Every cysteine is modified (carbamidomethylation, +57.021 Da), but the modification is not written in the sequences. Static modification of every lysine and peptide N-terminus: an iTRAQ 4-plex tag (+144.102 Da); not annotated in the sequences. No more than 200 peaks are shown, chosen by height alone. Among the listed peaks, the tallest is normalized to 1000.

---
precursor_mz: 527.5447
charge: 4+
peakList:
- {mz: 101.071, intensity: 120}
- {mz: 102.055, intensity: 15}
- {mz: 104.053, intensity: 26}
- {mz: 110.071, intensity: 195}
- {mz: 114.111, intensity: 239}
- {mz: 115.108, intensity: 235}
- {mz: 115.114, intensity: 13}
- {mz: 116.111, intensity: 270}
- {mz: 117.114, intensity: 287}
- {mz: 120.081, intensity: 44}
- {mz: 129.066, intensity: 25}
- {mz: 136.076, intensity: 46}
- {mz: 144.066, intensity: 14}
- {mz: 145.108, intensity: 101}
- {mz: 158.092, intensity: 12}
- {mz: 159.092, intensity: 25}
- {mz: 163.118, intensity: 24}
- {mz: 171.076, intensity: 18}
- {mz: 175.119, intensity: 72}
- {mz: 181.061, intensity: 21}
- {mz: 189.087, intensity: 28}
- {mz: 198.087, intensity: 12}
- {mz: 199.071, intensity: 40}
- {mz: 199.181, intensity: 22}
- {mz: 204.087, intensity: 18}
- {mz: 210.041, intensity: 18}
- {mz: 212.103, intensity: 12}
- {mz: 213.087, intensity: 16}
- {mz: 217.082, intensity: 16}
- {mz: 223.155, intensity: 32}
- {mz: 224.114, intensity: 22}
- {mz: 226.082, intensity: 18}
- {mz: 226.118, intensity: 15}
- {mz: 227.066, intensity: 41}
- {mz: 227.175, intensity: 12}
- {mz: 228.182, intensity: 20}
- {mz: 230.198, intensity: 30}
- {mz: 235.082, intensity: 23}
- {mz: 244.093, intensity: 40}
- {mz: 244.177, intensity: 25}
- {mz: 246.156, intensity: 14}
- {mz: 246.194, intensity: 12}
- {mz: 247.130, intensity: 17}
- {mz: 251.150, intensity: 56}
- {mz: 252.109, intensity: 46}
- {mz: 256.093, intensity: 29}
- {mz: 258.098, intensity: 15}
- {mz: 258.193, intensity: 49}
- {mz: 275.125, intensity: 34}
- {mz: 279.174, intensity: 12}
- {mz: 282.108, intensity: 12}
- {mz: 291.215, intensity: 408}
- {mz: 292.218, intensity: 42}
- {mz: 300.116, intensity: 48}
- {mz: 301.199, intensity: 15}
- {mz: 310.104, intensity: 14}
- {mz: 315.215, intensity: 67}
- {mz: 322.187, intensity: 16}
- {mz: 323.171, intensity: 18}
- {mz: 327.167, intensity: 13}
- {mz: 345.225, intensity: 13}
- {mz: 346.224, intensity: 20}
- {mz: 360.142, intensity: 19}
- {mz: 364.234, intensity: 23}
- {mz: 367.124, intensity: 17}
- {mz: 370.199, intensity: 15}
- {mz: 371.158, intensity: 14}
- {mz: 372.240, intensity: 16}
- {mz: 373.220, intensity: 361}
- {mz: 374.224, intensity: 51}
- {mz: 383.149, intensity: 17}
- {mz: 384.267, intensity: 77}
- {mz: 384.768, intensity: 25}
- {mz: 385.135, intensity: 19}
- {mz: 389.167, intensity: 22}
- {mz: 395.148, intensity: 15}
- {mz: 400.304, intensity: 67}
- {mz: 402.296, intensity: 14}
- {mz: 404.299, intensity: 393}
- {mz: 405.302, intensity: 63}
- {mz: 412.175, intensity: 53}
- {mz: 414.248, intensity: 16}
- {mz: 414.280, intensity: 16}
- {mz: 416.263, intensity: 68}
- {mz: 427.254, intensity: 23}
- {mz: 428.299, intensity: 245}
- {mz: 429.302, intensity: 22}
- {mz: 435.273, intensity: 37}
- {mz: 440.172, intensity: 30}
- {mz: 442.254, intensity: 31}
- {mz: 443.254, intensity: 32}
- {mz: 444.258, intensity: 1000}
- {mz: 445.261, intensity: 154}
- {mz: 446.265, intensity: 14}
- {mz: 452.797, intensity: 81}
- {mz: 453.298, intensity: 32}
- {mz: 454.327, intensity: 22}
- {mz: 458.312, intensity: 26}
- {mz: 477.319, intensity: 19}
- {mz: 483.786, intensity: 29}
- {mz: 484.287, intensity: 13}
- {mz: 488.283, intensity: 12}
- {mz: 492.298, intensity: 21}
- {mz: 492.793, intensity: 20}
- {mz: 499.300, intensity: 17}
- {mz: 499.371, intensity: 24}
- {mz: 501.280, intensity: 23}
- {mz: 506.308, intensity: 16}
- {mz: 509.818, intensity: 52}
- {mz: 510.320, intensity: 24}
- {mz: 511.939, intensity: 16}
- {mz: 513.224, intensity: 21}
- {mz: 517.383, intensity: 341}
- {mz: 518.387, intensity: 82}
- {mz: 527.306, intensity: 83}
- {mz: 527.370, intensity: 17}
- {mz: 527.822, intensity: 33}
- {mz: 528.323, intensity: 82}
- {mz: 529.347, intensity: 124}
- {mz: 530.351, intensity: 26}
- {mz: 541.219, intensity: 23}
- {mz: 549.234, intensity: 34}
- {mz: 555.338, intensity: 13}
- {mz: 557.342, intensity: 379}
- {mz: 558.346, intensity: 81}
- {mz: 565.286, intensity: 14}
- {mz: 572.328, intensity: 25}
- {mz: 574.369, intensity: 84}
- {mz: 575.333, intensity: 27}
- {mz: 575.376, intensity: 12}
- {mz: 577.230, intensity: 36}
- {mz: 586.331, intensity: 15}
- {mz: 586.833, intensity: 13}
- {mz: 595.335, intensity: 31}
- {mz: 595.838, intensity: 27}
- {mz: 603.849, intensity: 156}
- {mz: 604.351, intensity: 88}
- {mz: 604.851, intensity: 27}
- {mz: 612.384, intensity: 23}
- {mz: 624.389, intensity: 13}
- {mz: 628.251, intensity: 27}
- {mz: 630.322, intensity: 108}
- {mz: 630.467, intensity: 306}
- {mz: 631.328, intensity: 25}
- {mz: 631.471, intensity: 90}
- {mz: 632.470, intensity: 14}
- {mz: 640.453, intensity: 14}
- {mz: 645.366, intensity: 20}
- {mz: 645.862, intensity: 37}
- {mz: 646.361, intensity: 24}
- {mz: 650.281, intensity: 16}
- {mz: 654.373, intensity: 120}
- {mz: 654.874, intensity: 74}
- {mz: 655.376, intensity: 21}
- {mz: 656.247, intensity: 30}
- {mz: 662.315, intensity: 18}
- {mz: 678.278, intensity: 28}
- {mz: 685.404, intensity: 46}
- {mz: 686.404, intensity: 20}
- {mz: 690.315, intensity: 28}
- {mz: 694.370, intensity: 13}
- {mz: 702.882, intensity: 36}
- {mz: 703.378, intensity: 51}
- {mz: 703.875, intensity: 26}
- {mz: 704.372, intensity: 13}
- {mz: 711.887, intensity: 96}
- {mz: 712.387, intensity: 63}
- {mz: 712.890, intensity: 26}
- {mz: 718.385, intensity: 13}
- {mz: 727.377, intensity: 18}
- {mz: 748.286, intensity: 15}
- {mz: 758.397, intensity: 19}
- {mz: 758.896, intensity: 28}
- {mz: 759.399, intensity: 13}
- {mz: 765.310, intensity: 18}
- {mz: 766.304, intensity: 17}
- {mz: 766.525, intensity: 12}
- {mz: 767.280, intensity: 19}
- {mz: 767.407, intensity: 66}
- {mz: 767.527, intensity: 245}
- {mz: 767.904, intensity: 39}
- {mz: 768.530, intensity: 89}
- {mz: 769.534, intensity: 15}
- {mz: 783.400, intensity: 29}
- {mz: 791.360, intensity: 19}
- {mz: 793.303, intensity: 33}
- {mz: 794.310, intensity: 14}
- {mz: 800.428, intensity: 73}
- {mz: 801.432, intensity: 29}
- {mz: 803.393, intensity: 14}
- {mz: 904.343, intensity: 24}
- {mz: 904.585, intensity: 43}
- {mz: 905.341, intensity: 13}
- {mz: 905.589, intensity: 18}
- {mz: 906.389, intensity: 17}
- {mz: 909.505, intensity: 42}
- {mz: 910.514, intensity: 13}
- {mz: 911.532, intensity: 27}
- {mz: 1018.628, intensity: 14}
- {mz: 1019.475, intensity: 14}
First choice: LDALQDTGMNHHLLLK
Est. probability: 99%
Molecular formula: C87[13C]6H155N25[15N]2O26S; Calculated mass: 2106.1499 Da; Error: -0.1 ppm; Bonds covered: 15 of 15; Protein match: Nucleobindin-2 (Nucb2, P81117); Location: 122-137
Peaks accounted for: immonium Q = 101.071; immonium M = 104.053; immonium H = 110.071; reporter ion = 114.111; reporter ion = 115.108; reporter ion = 115.114; reporter ion = 116.111; reporter ion = 117.114; cleaved tag = 145.108; int DT-CO = 189.087; int DT-H2O = 199.071; int LL-CO = 199.181; int DT = 217.082; int HL-CO = 223.155; int NH-CO = 224.114; int LL = 227.175; a1 = 230.198; int QD = 244.093; int HH-CO = 247.130; int HL = 251.150; int NH = 252.109; b1 = 258.193; int HH = 275.125; y1 = 291.215; y1 M+1 = 292.218; a2 = 345.225; int HLL = 364.234; b2 = 373.220; b2 M+1 = 374.224; int MNH = 383.149; y5^2 = 384.267; y5^2 M+1 = 384.768; int NHH = 389.167; y2 = 404.299; y2 M+1 = 405.302; a3 = 416.263; int GMNH = 440.172; b3 = 444.258; b3 M+1 = 445.261; b3 M+2 = 446.265; y6^2 = 452.797; y6^2 M+1 = 453.298; int HLLL = 477.319; y3-H2O = 499.371; y7^2 = 509.818; y7^2 M+1 = 510.320; y3 = 517.383; y3 M+1 = 518.387; a4 = 529.347; a4 M+1 = 530.351; b4 = 557.342; b4 M+1 = 558.346; y8^2 = 575.333; y9-NH3^2 = 595.335; y9-NH3^2 M+1 = 595.838; y9^2 = 603.849; y9^2 M+1 = 604.351; y9^2 M+2 = 604.851; y4 = 630.467; y4 M+1 = 631.471; y4 M+2 = 632.470; y10-H2O^2 = 645.366; y10-NH3^2 = 645.862; y10-NH3^2 M+1 = 646.361; y10^2 = 654.373; y10^2 M+1 = 654.874; y10^2 M+2 = 655.376; b11-NH3^2 = 662.315; b5 = 685.404; b5 M+1 = 686.404; y11-H2O^2 = 702.882; y11-NH3^2 = 703.378; y11-NH3^2 M+1 = 703.875; y11-NH3^2 M+2 = 704.372; y11^2 = 711.887; y11^2 M+1 = 712.387; y11^2 M+2 = 712.890; y12-NH3^2 = 767.407; y5 = 767.527; y12-NH3^2 M+1 = 767.904; y5 M+1 = 768.530; y5 M+2 = 769.534; b6-NH3 = 783.400; b6 = 800.428; b6 M+1 = 801.432; y6 = 904.585; y6 M+1 = 905.589; y7 = 1018.628

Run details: Source species: Mus musculus. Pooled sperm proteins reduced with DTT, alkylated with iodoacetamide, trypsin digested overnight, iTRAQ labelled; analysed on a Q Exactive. The enzyme used for digestion was trypsin. MS instrument: Q Exactive.